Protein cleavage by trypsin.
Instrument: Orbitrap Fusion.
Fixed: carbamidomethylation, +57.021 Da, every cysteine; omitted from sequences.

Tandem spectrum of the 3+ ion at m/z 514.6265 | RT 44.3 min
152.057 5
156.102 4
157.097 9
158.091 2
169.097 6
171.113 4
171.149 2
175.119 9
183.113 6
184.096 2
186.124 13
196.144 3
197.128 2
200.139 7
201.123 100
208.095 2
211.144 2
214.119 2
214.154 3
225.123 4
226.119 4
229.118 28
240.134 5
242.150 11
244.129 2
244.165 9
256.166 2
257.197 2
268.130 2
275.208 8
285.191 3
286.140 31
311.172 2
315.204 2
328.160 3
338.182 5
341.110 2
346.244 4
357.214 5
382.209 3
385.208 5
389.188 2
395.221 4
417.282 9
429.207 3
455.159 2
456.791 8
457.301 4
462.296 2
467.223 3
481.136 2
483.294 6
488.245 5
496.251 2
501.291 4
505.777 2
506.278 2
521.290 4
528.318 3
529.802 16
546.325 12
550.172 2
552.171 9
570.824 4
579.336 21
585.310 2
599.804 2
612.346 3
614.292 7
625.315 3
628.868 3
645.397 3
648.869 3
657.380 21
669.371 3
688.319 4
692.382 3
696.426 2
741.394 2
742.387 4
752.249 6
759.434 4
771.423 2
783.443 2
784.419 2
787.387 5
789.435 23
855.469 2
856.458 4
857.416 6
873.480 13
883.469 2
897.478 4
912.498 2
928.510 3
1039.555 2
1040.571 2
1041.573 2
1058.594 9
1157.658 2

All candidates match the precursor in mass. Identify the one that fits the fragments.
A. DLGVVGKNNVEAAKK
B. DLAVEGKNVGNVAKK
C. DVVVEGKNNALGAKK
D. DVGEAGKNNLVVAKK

Candidate A: DLGVVGKNNVEAAKK. Matched b and y ions: 19 for A, 4 for B, 2 for C and 2 for D.

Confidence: 99%
Assigned peaks: 157.097 [int(GV)], 171.113 [int(LG)], 186.124 [int(GK)], 200.139 [int(AK)], 201.123 [a2], 214.119 [int(NV)], 229.118 [b2], 256.166 [int(GVV)], 257.197 [y2-H2O], 268.130 [b3-H2O], 275.208 [y2], 285.191 [int(VGK)], 286.140 [b3], 328.160 [int(NNV)], 346.244 [y3], 357.214 [a4], 385.208 [b4], 417.282 [y4], 501.291 [y9++], 521.290 [y10-NH3++], 528.318 [y5-H2O], 529.802 [y10++], 546.325 [y5], 570.824 [y11-NH3++], 579.336 [y11++], 628.868 [y12++], 645.397 [y6], 648.869 [y13-NH3++], 657.380 [y13++], 759.434 [y7], 783.443 [b8], 855.469 [y8-H2O], 856.458 [y8-NH3], 873.480 [y8], 897.478 [b9], 1041.573 [y10-NH3], 1058.594 [y10], 1157.658 [y11]